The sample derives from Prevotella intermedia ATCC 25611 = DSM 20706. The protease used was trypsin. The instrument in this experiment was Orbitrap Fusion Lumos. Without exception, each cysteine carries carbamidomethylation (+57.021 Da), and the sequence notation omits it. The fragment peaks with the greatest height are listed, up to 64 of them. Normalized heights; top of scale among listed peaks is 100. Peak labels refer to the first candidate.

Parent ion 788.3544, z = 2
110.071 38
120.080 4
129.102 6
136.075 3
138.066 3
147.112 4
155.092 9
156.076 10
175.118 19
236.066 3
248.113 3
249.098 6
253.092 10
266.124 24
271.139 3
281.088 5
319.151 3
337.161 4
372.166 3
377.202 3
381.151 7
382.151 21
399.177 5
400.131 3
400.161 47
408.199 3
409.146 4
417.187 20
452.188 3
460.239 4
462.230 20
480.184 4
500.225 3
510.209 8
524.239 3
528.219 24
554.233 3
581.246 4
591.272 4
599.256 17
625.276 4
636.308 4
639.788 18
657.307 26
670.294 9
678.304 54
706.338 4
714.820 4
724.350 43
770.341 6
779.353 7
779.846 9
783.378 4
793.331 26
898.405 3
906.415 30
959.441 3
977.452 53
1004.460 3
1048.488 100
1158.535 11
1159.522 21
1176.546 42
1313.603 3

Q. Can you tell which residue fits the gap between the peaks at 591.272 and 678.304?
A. The distance between the peaks is 87.032, which fits the residue mass of serine (S), 87.032.

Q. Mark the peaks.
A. 175.118 y1 | 462.230 y4 | 591.272 y5 | 678.304 y6 | 793.331 y7 | 906.415 y8 | 977.452 y9 | 1048.488 y10 | 1176.546 y11 | 1313.603 y12 | 657.307 y12++ | 714.820 y13++ | 400.161 b3 | 528.219 b4 | 599.256 b5 | 670.294 b6 | 783.378 b7 | 898.405 b8 | 959.441 y9-H2O | 1158.535 y11-H2O | 1159.522 y11-NH3 | 382.151 b3-H2O | 510.209 b4-H2O | 581.246 b5-H2O | 372.166 a3 | 500.225 a4 | 779.353 p-H2O++ | 779.846 p-NH3++ | 253.092 internal-DH | 266.124 internal-HQ | 271.139 internal-QAA | 337.161 internal-HQA | 381.151 internal-DHQ | 408.199 internal-HQAA | 452.188 internal-DHQA | 110.071 immonium H | 120.080 immonium F

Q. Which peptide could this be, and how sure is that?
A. FDHQAALDSEGTER 0.99

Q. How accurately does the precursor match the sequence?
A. That is an error of -1.2 ppm, since the calculated m/z is 788.3553.

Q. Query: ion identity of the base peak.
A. The peak at m/z 1048.488 is the ion y10, which here means the last 10 residues (AALDSEGTER), charge 1+.

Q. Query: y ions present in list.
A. y1, y4, y5, y6, y7, y8, y9, y10, y11, y12 and y13.